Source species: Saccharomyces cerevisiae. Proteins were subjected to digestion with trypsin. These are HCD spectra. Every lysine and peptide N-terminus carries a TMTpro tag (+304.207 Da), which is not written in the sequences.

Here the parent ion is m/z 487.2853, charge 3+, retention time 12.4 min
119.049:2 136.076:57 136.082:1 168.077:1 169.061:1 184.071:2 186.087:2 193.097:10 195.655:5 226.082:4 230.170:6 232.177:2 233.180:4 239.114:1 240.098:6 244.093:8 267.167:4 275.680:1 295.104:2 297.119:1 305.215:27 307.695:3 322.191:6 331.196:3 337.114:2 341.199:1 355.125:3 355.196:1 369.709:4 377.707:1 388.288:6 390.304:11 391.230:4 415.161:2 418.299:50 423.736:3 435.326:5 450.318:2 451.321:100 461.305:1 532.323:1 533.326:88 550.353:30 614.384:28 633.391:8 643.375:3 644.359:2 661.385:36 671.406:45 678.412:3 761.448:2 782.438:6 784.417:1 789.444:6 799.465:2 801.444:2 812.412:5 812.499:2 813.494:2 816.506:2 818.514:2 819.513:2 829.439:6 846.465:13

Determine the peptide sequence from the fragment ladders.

The precursor has m/z 487.2853 and charge 3+, which gives a neutral mass of 1458.834 Da.

y ladder as read from the C-terminus, with water plus a proton (19.018) as the base:
y1 451.321: +432.303 = K(+304.21)
y2 614.384: +163.063 = Y
y3 671.406: +57.022 = G
y4 799.465: +128.059 = Q
The gap from the last y ion to the whole peptide (MH+) is 660.38, which corresponds to a stretch of undetermined residues

b-ion ladder, read starting at the N-terminus, from a single proton (1.007):
b1 418.299: +417.292 = L/I with the terminal +304.21
b2 533.326: +115.027 = D
b3 661.385: +128.059 = Q
b4 789.444: +128.059 = Q
b5 846.465: +57.021 = G
Last b ion to MH+ minus water: 595.37 = a gap that may be K(+304.21) + Y (this step gives no order)

Matched to LDQQGYK, 1458.833 Da calc. Telling L from I takes more than these masses.

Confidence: near certain
Identified fragments: y1 at 451.321, b2 at 533.326, immonium Y at 136.076, b1 at 418.299, y3 at 671.406, b3 at 661.385, y2 at 614.384, cleaved tag at 305.215, b5 at 846.465, a1 at 390.304, internal DQ at 244.093, a3 at 633.391, b4 at 789.444, y4-NH3 at 782.438, b5-NH3 at 829.439, y2^2 at 307.695, b3-H2O at 643.375, internal QG at 186.087, a4 at 761.448, y4 at 799.465, b3-NH3 at 644.359